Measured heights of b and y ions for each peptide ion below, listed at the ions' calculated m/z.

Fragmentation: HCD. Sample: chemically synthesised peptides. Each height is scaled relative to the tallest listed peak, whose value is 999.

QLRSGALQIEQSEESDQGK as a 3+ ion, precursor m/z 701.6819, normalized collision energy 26
m=147.113 h=30 (y1)
m=204.134 h=140 (y2)
m=242.150 h=100 (b2)
m=307.174 h=20 (b6^2)
m=332.193 h=90 (y3)
m=363.716 h=90 (b7^2)
m=427.746 h=999 (b8^2)
m=440.188 h=20 (y8^2)
m=447.220 h=110 (y4)
m=484.288 h=380 (b9^2)
m=485.283 h=50 (b4)
m=504.217 h=100 (y9^2)
m=534.252 h=320 (y5)
m=548.809 h=410 (b10^2)
m=568.739 h=60 (y10^2)
m=612.838 h=110 (b11^2)
m=613.342 h=280 (b6)
m=625.281 h=70 (y11^2)
m=656.354 h=160 (b12^2)
m=663.294 h=330 (y6)
m=689.310 h=50 (y12^2)
m=720.876 h=50 (b13^2)
m=726.426 h=470 (b7)
m=785.397 h=30 (b14^2)
m=792.337 h=380 (y7)
m=854.484 h=949 (b8)
m=879.369 h=799 (y8)
m=886.427 h=30 (b16^2)
m=967.568 h=340 (b9)
m=1007.428 h=569 (y9)
m=1096.611 h=240 (b10)
m=1136.470 h=549 (y10)
m=1224.670 h=20 (b11)
m=1249.554 h=210 (y11)

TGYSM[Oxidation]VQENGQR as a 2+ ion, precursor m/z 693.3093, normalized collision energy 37
m=159.076 h=170 (b2)
m=175.119 h=220 (y1)
m=303.178 h=50 (y2)
m=322.140 h=120 (b3)
m=360.199 h=200 (y3)
m=409.172 h=60 (b4)
m=474.242 h=380 (y4)
m=556.207 h=40 (b5)
m=603.284 h=490 (y5)
m=655.276 h=20 (b6)
m=731.343 h=999 (y6)
m=830.411 h=889 (y7)
m=977.447 h=110 (y8)
m=1064.479 h=200 (y9)

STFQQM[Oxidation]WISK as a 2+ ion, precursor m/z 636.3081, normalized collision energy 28
m=147.113 h=230 (y1)
m=189.087 h=380 (b2)
m=234.145 h=999 (y2)
m=336.155 h=40 (b3)
m=347.229 h=270 (y3)
m=404.705 h=20 (y6^2)
m=464.214 h=70 (b4)
m=468.734 h=190 (y7^2)
m=533.308 h=340 (y4)
m=542.268 h=769 (y8^2)
m=592.273 h=60 (b5)
m=592.792 h=70 (y9^2)
m=680.344 h=420 (y5)
m=739.308 h=80 (b6)
m=808.402 h=999 (y6)
m=925.387 h=60 (b7)
m=936.461 h=759 (y7)
m=1038.471 h=60 (b8)
m=1083.529 h=579 (y8)

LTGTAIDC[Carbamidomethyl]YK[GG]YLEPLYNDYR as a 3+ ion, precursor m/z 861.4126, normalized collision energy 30
m=175.119 h=50 (y1)
m=215.139 h=150 (b2)
m=272.160 h=10 (b3)
m=338.182 h=320 (y2)
m=373.208 h=30 (b4)
m=444.245 h=90 (b5)
m=453.209 h=20 (y3)
m=470.730 h=150 (y7^2)
m=557.329 h=30 (b6)
m=567.252 h=90 (y4)
m=672.356 h=20 (b7)
m=730.315 h=200 (y5)
m=843.400 h=90 (y6)
m=940.452 h=999 (y7)
m=995.450 h=20 (b9)
m=1069.495 h=270 (y8)
m=1105.515 h=20 (y16^2)
m=1182.579 h=150 (y9)
m=1184.549 h=40 (y18^2)
m=1345.642 h=130 (y10)
m=1587.780 h=20 (y11)

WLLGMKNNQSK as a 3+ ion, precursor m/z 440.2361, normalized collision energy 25
m=147.113 h=30 (y1)
m=234.145 h=40 (y2)
m=300.171 h=100 (b2)
m=359.696 h=40 (y6^2)
m=425.216 h=40 (y7^2)
m=453.727 h=270 (y8^2)
m=476.246 h=30 (y4)
m=510.269 h=999 (y9^2)
m=566.811 h=559 (y10^2)
m=586.798 h=10 (b10^2)
m=590.289 h=110 (y5)
m=718.384 h=60 (y6)
m=849.425 h=10 (y7)
m=906.446 h=70 (y8)

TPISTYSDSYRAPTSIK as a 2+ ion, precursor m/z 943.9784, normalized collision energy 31
m=147.113 h=297 (y1)
m=199.108 h=945 (b2)
m=260.197 h=81 (y2)
m=312.192 h=500 (b3)
m=347.229 h=189 (y3)
m=399.224 h=297 (b4)
m=500.271 h=81 (b5)
m=545.329 h=283 (y5)
m=616.366 h=203 (y6)
m=744.870 h=81 (y13^2)
m=788.386 h=540 (y14^2)
m=814.384 h=283 (b15^2)
m=844.928 h=378 (y15^2)
m=865.394 h=216 (b8)
m=893.455 h=999 (y16^2)
m=1022.563 h=675 (y9)
m=1137.590 h=243 (y10)
m=1224.622 h=702 (y11)
m=1271.590 h=122 (b11)
m=1342.627 h=203 (b12)
m=1387.685 h=688 (y12)
m=1488.733 h=324 (y13)
m=1575.765 h=607 (y14)

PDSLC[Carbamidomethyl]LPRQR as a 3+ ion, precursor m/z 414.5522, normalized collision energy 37
m=175.119 h=575 (y1)
m=213.087 h=192 (b2)
m=278.669 h=178 (y4^2)
m=300.119 h=82 (b3)
m=303.178 h=137 (y2)
m=335.211 h=123 (y5^2)
m=415.227 h=205 (y6^2)
m=471.769 h=178 (y7^2)
m=515.285 h=999 (y8^2)
m=556.331 h=260 (y4)
m=572.798 h=780 (y9^2)
m=669.415 h=68 (y5)
m=829.446 h=110 (y6)